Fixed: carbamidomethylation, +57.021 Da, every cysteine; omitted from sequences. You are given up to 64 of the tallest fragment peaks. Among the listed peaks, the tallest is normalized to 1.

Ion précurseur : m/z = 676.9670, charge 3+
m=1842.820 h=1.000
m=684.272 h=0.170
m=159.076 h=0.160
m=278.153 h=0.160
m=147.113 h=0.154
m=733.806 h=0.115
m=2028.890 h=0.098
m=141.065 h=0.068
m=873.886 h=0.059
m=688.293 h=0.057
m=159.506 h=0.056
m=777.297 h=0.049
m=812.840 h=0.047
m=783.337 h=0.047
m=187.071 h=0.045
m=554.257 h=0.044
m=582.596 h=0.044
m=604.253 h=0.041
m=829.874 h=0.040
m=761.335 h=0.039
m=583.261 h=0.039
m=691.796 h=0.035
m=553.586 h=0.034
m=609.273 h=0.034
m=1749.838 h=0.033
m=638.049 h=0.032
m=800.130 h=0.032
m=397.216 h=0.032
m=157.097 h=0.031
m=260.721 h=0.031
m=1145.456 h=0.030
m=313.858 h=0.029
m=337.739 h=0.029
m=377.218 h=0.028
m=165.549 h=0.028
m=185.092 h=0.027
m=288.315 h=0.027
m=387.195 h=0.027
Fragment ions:
y1: 147.113
internal-PS-CO: 157.097
a2: 159.076
internal-PS: 185.092
b2: 187.071
y2: 278.153
y3: 377.218
y14+++: 582.596
b12-H2O++: 688.293
y12++: 761.335
b13++: 777.297
y13++: 829.874
y15: 1842.820
parent: 2028.890
Candidates:
  GEPSHENNRQEDCVVMK (0.90)
Error: +0.1 ppm
Share of listed intensity explained: 63%
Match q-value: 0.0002
Species: Homo sapiens
Observed mass: 2027.879 Da
Stretches of unproven order: G1-E2, E6-C13

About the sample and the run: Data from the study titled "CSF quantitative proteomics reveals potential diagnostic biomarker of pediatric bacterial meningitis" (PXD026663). The sample was taken from Homo sapiens. Label-free proteomics of cerebrospinal fluid from children with bacterial meningitis, viral meningitis and non-infected hospital controls. The aim is to find proteins that distinguish bacterial meningitis from the other groups as diagnostic biomarkers. The sample: material: cerebrospinal fluid. Digested with trypsin. Which instrument? Q Exactive. Where isotope peaks gave a fragment's charge, it was converted to its singly charged m/z.